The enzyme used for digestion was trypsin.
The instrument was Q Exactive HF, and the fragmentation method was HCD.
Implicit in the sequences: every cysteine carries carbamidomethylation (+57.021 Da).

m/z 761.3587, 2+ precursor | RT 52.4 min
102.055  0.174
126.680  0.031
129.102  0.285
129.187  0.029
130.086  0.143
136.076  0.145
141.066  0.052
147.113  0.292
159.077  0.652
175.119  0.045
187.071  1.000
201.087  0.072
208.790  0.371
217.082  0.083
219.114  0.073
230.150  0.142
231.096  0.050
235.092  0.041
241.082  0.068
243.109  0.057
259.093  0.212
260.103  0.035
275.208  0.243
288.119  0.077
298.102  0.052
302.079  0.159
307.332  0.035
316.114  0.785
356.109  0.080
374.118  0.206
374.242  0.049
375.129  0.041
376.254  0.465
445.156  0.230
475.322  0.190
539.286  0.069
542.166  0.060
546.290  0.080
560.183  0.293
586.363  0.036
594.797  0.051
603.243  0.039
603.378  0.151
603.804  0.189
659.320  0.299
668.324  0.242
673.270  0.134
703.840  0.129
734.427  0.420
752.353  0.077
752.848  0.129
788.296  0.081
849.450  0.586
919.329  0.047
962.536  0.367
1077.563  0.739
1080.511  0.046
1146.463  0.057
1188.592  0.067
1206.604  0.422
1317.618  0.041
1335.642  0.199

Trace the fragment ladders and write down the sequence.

Precursor m/z 761.3587, charge 2+, neutral mass 1520.703 Da.

y ions in order from the C-terminus, measured from water plus a proton (19.018):
y1 147.113: +128.095 = K
y2 275.208: +128.095 = K
y3 376.254: +101.046 = T
y4 475.322: +99.068 = V
y5 603.378: +128.056 = Q
y6 734.427: +131.049 = M
y7 849.450: +115.023 = D
y8 962.536: +113.086 = L/I
y9 1077.563: +115.027 = D
y10 1206.604: +129.041 = E
y11 1335.642: +129.038 = E
Interval from the last y ion to the full peptide (MH+): 186.07 = possibly W, or A + D, or E + G

From a start of one proton (1.007), the b ions read from the N-terminal end:
b? 187.071: +186.064 = possibly W, or A + D, or E + G
b? 316.114: +129.043 = E
b? 445.156: +129.042 = E
b? 560.183: +115.027 = D
b? 673.270: +113.087 = L/I
b? 788.296: +115.026 = D
b? 919.329: +131.033 = M
b? 1146.463: +227.134 = possibly A + R, or L/I + N, or Q + V
Gap between the last b ion and the whole peptide (MH+, less water): 357.24 = a gap, not read here

These singly charged ions give only part of the sequence: [186.064 Da]EEDLDMQVTKK. L = Leu or Ile.

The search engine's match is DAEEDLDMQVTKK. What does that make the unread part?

186.064: DA, 186.064 by calculation
The peptide's calculated mass is 1520.703 Da.

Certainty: 99%
Annotated peaks:
mz,ion
102.055,Imm-E
129.102,y(1)-H2O
130.086,y(1)-NH3
147.113,y(1)
159.077,a(2)
187.071,b(2)
201.087,internal AE
230.150,internal TK
231.096,internal EE-CO
241.082,internal EE-H2O
259.093,internal EE
275.208,y(2)
288.119,a(3)
298.102,b(3)-H2O
316.114,b(3)
356.109,internal EED-H2O
374.118,internal EED
376.254,y(3)
445.156,b(4)
475.322,y(4)
539.286,y(9)++
542.166,b(5)-H2O
560.183,b(5)
586.363,y(5)-NH3
594.797,y(10)-H2O++
603.378,y(5)
603.804,y(10)++
659.320,y(11)-H2O++
668.324,y(11)++
673.270,b(6)
703.840,y(12)++
734.427,y(6)
752.353,p-H2O++
752.848,p-NH3++
788.296,b(7)
849.450,y(7)
919.329,b(8)
962.536,y(8)
1077.563,y(9)
1146.463,b(10)
1188.592,y(10)-H2O
1206.604,y(10)
1317.618,y(11)-H2O
1335.642,y(11)